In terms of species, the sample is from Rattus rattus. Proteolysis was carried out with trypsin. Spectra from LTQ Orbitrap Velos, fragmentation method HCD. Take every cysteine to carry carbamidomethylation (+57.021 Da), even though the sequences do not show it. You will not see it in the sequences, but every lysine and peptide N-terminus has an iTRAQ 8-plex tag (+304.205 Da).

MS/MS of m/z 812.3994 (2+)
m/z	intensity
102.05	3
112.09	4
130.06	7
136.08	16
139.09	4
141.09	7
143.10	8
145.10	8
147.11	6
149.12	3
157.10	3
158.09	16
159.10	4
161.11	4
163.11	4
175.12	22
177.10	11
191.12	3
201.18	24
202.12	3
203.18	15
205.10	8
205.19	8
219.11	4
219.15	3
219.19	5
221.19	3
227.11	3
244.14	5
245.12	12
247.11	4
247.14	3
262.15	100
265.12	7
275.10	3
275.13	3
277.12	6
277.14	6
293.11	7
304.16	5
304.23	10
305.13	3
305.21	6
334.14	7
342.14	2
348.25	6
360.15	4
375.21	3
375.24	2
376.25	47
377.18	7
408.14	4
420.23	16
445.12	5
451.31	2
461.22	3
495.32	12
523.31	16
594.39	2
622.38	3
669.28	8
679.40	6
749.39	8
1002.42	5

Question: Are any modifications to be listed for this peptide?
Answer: Modifications to report: none.

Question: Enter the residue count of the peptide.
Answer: 11 amino acid residues.

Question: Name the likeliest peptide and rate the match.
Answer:
1. AFVGFEYEDSR (99%)

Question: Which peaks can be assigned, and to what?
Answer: 102.05 Imm-E; 112.09 Imm-R-NH3; 136.08 Imm-Y; 157.10 int. VG; 158.09 y1-NH3; 175.12 y1; 177.10 int. GF-CO; 205.10 int. GF; 219.15 int. FV-CO; 244.14 y2-H2O; 245.12 y2-NH3; 247.14 int. FV; 262.15 y2; 265.12 int. EY-CO; 275.10 int. EY-H2O; 277.12 int. FE; 293.11 int. EY; 304.16 int. FVG; 305.21 tag ion; 334.14 int. GFE; 348.25 a1; 360.15 y3-NH3; 376.25 b1; 377.18 y3; 408.14 int. YED; 495.32 a2; 523.31 b2; 594.39 a3; 622.38 b3; 669.28 y5; 679.40 b4; 1002.42 y8

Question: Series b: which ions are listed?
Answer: b1, b2, b3 and b4.

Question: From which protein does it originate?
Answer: Nonsense-mediated mRNA decay factor SMG8 (Smg8, D3ZQ80, Rattus norvegicus), residues 845 to 855; it is shared, with other genes numbering 1.

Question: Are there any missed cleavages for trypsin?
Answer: The peptide contains none.

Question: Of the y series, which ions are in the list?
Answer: y1, y2, y3, y5 and y8.